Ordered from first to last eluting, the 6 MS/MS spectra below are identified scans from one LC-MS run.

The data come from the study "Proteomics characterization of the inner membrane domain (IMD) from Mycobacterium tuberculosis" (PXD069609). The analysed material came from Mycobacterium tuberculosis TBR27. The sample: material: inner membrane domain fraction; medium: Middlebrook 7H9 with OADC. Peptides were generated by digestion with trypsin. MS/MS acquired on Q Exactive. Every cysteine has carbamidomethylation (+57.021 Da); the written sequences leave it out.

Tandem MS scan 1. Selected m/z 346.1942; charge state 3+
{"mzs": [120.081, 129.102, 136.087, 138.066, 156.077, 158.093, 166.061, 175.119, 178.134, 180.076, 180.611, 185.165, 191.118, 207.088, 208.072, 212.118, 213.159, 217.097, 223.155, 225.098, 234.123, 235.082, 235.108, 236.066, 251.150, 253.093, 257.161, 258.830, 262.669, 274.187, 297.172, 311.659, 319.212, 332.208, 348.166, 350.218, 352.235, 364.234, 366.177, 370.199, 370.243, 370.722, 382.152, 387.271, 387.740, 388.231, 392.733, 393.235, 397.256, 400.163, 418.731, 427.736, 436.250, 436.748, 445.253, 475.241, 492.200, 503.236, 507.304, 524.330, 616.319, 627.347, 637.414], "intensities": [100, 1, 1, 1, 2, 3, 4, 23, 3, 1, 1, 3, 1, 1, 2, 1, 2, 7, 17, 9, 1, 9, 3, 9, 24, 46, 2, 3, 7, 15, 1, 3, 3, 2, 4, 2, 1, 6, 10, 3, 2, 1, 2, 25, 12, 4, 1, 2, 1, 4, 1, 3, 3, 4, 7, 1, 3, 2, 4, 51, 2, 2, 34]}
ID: FDHLHLVR
Conf.: 99%
Backbone bonds with an ion: 7 of 7
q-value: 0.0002
Precursor neutral mass: 1035.561 Da
Residues the ladder does not order: none
Fragment matches: 120.081: imm F; 158.093: y1-17; 175.119: y1; 185.165: internal LV-28; 213.159: internal LV; 223.155: internal HL-28; 225.098: internal DH-28; 235.108: a2; 251.150: internal HL; 253.093: internal DH; 257.161: y2-17; 258.830: y6^3+; 262.669: y4^2+; 274.187: y2; 297.172: y7^3+; 319.212: y5^2+; 350.218: internal HLV; 364.234: internal LHL; 366.177: internal DHL; 370.243: y3-17; 382.152: b3-18; 387.271: y3; 387.740: y6^2+; 400.163: b3; 436.250: y7-18^2+; 445.253: y7^2+; 503.236: internal DHLH; 507.304: y4-17; 524.330: y4; 637.414: y5

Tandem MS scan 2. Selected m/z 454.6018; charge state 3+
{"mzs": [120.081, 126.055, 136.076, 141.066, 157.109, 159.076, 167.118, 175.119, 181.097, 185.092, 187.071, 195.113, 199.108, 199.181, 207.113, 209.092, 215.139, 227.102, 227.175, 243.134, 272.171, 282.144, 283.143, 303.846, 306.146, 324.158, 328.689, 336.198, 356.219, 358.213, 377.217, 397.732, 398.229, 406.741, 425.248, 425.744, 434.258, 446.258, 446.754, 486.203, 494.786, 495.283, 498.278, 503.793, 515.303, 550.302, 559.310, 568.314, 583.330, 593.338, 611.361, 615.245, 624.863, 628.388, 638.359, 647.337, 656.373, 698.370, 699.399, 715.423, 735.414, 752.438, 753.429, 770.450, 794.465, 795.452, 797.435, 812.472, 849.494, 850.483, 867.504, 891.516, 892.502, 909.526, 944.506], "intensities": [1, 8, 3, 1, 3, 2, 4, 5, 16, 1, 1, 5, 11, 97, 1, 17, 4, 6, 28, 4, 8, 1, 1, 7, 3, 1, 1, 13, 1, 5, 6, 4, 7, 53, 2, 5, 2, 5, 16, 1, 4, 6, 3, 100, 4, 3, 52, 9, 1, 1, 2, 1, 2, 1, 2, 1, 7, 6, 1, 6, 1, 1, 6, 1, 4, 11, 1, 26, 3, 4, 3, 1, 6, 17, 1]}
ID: LIEPPPSLSRPR
Conf.: 99%
Backbone bonds with an ion: 10 of 11
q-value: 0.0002
Precursor neutral mass: 1360.784 Da
Residues the ladder does not order: S9-R10
Fragment matches: 157.109: y1-18; 167.118: internal PP-28; 175.119: y1; 185.092: internal PS; 195.113: internal PP; 199.108: internal EP-28; 199.181: a2; 209.092: internal EP-18; 215.139: internal IE-28; 227.102: internal EP; 227.175: b2; 243.134: internal IE; 272.171: y2; 282.144: internal PPS; 306.146: internal EPP-18; 324.158: internal EPP; 336.198: y9^3+; 356.219: b3; 358.213: y6^2+; 397.732: y7-18^2+; 398.229: y7-17^2+; 406.741: y7^2+; 446.258: y8-18^2+; 446.754: y8-17^2+; 494.786: y9-18^2+; 495.283: y9-17^2+; 498.278: y4-17; 503.793: y9^2+; 515.303: y4; 559.310: y10-18^2+; 568.314: y10^2+; 611.361: y5-17; 624.863: y11^2+; 628.388: y5; 638.359: internal PPSLSR; 715.423: y6; 794.465: y7-18; 795.452: y7-17; 812.472: y7; 891.516: y8-18; 892.502: y8-17; 909.526: y8

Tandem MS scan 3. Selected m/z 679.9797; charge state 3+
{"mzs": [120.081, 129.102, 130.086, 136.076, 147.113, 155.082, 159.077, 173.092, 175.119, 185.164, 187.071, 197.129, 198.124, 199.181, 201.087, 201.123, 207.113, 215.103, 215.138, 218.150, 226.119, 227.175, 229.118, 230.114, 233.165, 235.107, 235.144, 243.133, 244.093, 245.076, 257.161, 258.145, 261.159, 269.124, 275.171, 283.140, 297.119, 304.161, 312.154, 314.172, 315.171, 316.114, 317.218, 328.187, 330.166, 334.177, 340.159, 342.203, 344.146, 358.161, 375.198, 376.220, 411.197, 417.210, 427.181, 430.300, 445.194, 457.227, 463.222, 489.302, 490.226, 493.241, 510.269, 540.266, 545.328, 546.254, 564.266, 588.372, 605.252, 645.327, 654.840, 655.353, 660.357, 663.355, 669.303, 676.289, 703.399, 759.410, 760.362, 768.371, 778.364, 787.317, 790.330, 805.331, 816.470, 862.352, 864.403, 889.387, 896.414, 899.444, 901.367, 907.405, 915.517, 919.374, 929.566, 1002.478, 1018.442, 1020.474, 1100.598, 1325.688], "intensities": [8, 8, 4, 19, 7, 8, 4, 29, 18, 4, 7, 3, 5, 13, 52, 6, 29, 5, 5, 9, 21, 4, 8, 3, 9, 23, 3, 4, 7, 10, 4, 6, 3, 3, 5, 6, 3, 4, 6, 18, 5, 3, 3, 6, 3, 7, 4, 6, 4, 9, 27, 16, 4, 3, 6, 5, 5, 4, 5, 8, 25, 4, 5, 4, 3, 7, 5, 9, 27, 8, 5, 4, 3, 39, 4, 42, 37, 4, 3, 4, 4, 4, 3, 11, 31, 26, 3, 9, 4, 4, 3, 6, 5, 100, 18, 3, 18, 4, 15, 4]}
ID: AYVETVDELVGGEADDAER
Conf.: 99%
Backbone bonds with an ion: 16 of 18
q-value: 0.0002
Precursor neutral mass: 2036.917 Da
Residues the ladder does not order: A1-Y2, V6-D7
Fragment matches: 136.076: imm Y; 159.077: internal GE-28; 173.092: internal EA-28; 175.119: y1; 187.071: internal GE; 201.087: internal EA; 201.123: internal TV; 207.113: a2; 215.103: internal VD; 215.138: internal EL-28; 229.118: internal VE; 235.107: b2; 243.133: internal EL; 244.093: internal GGE; 245.076: internal DE; 304.161: y2; 312.154: internal VET-18; 316.114: internal EAD; 330.166: internal VET; 334.177: b3; 342.203: internal ELV; 344.146: internal VDE; 358.161: internal DEL; 375.198: y3; 445.194: internal ETVD; 457.227: internal VDEL; 463.222: b4; 490.226: y4; 546.254: b5-18; 564.266: b5; 605.252: y5; 645.327: b6-18; 676.289: y6; 778.364: b7; 787.317: y7-18; 805.331: y7; 862.352: y8; 889.387: b8-18; 901.367: y9-18; 907.405: b8; 919.374: y9; 1002.478: b9-18; 1018.442: y10

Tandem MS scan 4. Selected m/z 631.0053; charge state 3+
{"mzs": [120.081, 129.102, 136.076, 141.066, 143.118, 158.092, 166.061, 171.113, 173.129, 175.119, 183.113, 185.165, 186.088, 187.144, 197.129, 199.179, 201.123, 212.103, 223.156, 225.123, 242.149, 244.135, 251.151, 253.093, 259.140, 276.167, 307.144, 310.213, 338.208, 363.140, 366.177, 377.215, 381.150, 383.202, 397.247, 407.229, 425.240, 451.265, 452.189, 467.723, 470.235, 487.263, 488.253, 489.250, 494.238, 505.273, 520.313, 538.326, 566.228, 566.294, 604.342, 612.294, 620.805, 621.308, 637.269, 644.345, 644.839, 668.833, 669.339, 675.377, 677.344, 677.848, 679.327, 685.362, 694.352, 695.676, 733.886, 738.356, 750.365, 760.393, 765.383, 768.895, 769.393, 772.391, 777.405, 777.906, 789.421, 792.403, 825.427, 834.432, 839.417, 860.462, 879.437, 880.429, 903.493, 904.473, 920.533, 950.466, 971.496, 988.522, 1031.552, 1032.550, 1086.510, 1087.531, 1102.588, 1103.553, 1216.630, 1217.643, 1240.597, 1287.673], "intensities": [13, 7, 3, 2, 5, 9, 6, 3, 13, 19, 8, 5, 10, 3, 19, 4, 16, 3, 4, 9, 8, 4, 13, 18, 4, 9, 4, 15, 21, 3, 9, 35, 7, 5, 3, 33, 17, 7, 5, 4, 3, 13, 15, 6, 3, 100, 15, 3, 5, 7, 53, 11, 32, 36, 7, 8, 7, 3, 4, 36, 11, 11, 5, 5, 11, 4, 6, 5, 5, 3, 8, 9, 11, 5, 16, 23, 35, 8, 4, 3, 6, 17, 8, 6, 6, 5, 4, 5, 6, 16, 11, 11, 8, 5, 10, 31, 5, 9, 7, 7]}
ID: [-17.0265]-QLISLIHDQANAVQTTR
Conf.: 99%
Backbone bonds with an ion: 15 of 16
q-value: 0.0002
Precursor neutral mass: 1889.994 Da
Residues the ladder does not order: Q1-L2
Fragment matches: 143.118: internal AV-28; 158.092: y1-17; 171.113: internal AV; 173.129: internal IS-28; 175.119: y1; 183.113: internal IS-18; 186.088: internal AN; 197.129: a2; 201.123: internal IS; 223.156: internal IH-28; 225.123: b2; 244.135: y4-18^2+; 251.151: internal IH; 253.093: internal HD; 259.140: y2-17; 276.167: y2; 310.213: a3; 338.208: b3; 366.177: internal IHD; 377.215: y3; 381.150: internal HDQ; 397.247: a4; 407.229: b4-18; 425.240: b4; 451.265: internal SLIH; 452.189: internal HDQA; 487.263: y4-18; 494.238: internal IHDQ; 505.273: y4; 520.313: b5-18; 538.326: b5; 604.342: y5; 612.294: y11-17^2+; 620.805: y11^2+; 621.308: y11^2+ isotope; 644.345: b12^2+; 644.839: b12^2+ isotope; 668.833: y12-17^2+; 675.377: y6; 677.344: y12^2+; 677.848: y12^2+ isotope; 685.362: b13-17^2+; 733.886: y13^2+; 768.895: y14-17^2+; 769.393: y14-17^2+ isotope; 772.391: y7-17; 777.405: y14^2+; 777.906: y14^2+ isotope; 789.421: y7; 825.427: y15-17^2+; 860.462: y8; 903.493: b8; 971.496: y9-17; 988.522: y9; 1031.552: b9; 1032.550: b9 isotope; 1086.510: y10-17; 1087.531: y10-17 isotope; 1102.588: b10; 1103.553: y10; 1216.630: b11; 1240.597: y11; 1287.673: b12

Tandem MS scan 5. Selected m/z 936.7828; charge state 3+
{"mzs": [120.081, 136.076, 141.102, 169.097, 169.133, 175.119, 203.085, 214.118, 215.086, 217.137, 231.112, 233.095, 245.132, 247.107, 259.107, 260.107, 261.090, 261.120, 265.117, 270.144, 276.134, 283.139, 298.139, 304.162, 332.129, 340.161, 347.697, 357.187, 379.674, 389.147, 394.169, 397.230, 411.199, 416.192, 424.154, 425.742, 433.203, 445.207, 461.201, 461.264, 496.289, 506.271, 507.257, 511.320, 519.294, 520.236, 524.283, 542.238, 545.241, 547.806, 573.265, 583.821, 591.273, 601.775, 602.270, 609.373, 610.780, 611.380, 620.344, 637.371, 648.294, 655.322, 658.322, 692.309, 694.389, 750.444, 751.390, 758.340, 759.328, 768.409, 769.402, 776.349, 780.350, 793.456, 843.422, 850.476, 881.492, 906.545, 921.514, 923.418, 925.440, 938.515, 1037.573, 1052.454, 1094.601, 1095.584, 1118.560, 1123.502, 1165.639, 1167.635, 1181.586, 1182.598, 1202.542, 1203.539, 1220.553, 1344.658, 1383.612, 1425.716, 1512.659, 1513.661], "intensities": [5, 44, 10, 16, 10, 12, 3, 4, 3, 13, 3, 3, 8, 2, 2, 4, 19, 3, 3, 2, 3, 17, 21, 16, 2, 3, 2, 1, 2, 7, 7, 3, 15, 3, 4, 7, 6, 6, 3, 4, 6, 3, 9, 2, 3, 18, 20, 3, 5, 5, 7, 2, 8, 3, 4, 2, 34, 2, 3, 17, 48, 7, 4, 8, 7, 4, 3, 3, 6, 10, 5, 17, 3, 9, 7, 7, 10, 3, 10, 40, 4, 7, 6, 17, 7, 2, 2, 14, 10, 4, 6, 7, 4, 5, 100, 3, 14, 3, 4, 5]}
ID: LMPGQGAIIGVGAMEYPAEFQGASEER
Conf.: 99%
Backbone bonds with an ion: 21 of 26
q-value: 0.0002
Precursor neutral mass: 2807.327 Da
Residues the ladder does not order: L1-M2, P3-A7
Fragment matches: 120.081: imm F; 136.076: imm Y; 141.102: internal PA-28; 169.097: internal PA; 175.119: y1; 203.085: internal AM; 214.118: internal GVG; 217.137: a2; 233.095: internal ME-28; 245.132: b2; 260.107: internal GAM; 261.090: internal ME; 261.120: internal YP; 276.134: internal FQ; 283.139: internal PGQ; 298.139: internal PAE; 304.162: y2; 332.129: internal AME; 340.161: internal PGQG; 379.674: y7-18^2+; 389.147: internal GAME; 411.199: internal PGQGA; 424.154: internal MEY; 433.203: y3; 445.207: internal PAEF; 461.201: internal EYPA; 520.236: y4; 524.283: internal PGQGAI; 573.265: y5-18; 591.273: y5; 601.775: y11-18^2+; 602.270: y11-17^2+; 610.780: y11^2+; 648.294: y6; 655.322: b7; 692.309: y12^2+; 758.340: y7-18; 759.328: y7-17; 768.409: b8; 769.402: b8 isotope; 776.349: y7; 881.492: b9; 923.418: y8; 938.515: b10; 1037.573: b11; 1052.454: y9; 1094.601: b12; 1123.502: y10; 1165.639: b13; 1202.542: y11-18; 1203.539: y11-18 isotope; 1220.553: y11; 1383.612: y12; 1425.716: b15; 1512.659: y13; 1513.661: y13 isotope

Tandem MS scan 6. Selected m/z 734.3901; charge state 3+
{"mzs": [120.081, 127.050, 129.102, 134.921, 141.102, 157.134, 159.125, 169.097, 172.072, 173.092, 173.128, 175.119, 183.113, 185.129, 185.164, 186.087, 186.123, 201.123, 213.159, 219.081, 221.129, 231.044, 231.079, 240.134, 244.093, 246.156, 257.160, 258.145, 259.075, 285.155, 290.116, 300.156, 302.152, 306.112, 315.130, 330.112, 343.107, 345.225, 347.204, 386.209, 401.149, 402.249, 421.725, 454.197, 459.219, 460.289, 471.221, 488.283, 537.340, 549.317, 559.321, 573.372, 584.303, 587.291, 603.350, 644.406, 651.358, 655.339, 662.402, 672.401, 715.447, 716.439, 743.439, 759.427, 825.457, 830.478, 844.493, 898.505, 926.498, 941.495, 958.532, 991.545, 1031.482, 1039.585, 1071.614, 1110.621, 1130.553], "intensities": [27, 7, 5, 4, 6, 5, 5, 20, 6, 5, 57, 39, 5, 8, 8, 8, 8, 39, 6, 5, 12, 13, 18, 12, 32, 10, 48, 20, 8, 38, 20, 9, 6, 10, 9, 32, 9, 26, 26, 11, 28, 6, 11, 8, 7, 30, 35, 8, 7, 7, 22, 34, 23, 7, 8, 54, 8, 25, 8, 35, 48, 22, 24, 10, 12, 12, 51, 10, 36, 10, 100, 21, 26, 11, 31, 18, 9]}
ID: TVGMTGADLANVINEAALLTAR
Conf.: 99%
Backbone bonds with an ion: 13 of 21
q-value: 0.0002
Precursor neutral mass: 2200.148 Da
Residues the ladder does not order: T1-V2, M4-N11
Fragment matches: 157.134: internal LA-28; 173.092: internal TA; 173.128: a2; 175.119: y1; 183.113: b2-18; 185.129: internal LA; 185.164: internal VI-28; 186.087: internal AN; 201.123: b2; 213.159: internal VI; 240.134: b3-18; 244.093: internal NE; 246.156: y2; 258.145: b3; 285.155: internal ANV; 290.116: internal GMT; 300.156: internal ADL; 315.130: internal NEA; 347.204: y3; 460.289: y4; 573.372: y5; 644.406: y6; 715.447: y7; 716.439: y7 isotope; 844.493: y8; 958.532: y9; 1031.482: b11; 1071.614: y10; 1130.553: b12